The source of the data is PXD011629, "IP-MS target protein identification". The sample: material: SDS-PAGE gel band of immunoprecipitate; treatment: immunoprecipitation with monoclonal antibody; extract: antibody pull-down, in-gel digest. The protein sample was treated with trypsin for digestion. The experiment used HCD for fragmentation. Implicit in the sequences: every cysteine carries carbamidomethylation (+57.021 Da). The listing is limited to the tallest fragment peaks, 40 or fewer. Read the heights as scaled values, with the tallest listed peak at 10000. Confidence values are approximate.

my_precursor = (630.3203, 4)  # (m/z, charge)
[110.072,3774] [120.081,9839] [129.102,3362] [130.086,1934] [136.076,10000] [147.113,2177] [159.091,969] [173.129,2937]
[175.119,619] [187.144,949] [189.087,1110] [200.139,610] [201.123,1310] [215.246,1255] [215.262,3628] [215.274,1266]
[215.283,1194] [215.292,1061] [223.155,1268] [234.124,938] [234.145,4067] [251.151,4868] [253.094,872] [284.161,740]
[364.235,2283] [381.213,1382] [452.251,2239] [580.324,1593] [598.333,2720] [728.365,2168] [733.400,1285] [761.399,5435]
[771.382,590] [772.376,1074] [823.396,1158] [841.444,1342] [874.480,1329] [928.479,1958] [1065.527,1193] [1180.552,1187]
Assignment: LHLSFYLTSIYDHSIFEAFSK
Match probability: 0.80
Lower-ranked matches: IHLSFYLTSIYDHSIFEAFSK (confidence 0.20)
I/L variants: identical fragment masses.
Labelled peaks for the leading candidate:
147.113	y1
234.145	y2
381.213	y3
452.251	y4
728.365	y6
841.444	y7
928.479	y8
1065.527	y9
772.376	y13^2
251.151	b2
364.235	b3
598.333	b5
761.399	b6
874.480	b7
129.102	y1-18
130.086	y1-17
580.324	b5-18
223.155	a2
733.400	a6
173.129	internal-LS-28
189.087	internal-TS
201.123	internal-LS
253.094	internal-DH
110.072	imm. H
120.081	imm. F
136.076	imm. Y